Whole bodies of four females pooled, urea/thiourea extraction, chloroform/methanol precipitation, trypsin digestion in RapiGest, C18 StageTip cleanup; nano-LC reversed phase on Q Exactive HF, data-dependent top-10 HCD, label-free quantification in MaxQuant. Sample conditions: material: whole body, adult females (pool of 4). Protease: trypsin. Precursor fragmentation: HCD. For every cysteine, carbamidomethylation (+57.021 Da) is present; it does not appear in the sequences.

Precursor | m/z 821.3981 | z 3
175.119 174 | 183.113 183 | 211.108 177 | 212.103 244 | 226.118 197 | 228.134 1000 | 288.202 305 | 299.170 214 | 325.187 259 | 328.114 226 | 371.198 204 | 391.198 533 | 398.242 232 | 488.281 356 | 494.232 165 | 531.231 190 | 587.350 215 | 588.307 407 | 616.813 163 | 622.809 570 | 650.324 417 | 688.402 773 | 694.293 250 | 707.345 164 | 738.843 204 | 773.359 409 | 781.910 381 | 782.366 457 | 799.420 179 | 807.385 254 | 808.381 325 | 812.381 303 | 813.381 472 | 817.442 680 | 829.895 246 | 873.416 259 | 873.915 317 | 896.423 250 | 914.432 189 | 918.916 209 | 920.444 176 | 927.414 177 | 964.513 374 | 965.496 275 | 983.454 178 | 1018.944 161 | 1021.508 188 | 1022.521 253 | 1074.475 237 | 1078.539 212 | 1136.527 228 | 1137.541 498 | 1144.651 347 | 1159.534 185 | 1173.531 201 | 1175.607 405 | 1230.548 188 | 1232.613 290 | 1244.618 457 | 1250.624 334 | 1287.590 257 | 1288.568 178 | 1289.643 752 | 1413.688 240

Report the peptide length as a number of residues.
22 amino acid residues.

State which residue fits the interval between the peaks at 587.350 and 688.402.
Gap 101.052: threonine (T), residue mass 101.048.

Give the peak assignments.
175.119 = y1, 288.202 = y2, 488.281 = y4, 587.350 = y5, 688.402 = y6, 817.442 = y7, 964.513 = y8, 1078.539 = y9, 1175.607 = y10, 588.307 = y10++, 1232.613 = y11, 616.813 = y11++, 1289.643 = y12, 228.134 = b2, 494.232 = b4, 650.324 = b6, 813.381 = b7, 914.432 = b8, 1074.475 = b9, 1173.531 = b10, 1230.548 = b11, 1287.590 = b12, 799.420 = y7-H2O, 211.108 = b2-NH3, 896.423 = b8-H2O, 212.103 = internal-PN

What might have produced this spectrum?
* NIHEGVYTCVGGPNFETVAELR (confident, 99%)
Further peaks fit a co-eluting peptide: LNYLDTLLYCHSK, 2+, precursor 820.41. Ions: 391.198 = b3, 531.231 = y4, 694.293 = y5, 1021.508 = y8